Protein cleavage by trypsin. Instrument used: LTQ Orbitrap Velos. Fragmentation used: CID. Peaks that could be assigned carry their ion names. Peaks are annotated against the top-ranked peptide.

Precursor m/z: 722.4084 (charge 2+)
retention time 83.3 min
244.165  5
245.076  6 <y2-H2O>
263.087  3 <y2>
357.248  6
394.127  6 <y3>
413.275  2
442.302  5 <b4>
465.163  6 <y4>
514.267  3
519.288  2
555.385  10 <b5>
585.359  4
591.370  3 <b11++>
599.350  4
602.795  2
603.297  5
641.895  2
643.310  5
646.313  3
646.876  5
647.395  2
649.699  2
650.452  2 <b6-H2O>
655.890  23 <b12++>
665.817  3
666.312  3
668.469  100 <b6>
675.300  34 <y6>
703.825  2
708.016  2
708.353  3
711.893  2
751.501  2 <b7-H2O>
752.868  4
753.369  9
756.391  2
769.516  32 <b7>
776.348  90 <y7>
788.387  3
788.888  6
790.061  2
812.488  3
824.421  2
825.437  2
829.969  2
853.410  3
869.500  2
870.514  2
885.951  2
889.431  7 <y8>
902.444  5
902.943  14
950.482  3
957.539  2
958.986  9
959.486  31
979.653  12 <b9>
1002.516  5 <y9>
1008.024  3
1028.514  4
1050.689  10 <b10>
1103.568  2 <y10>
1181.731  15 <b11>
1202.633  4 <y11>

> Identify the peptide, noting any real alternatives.
1. IKVTLITPIAMED, secure, 99%

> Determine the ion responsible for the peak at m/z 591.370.
Identity of m/z 591.370: b11++ - the first 11 residues (IKVTLITPIAM), charge 2+.

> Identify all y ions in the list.
y2, y3, y4, y6, y7, y8, y9, y10 and y11.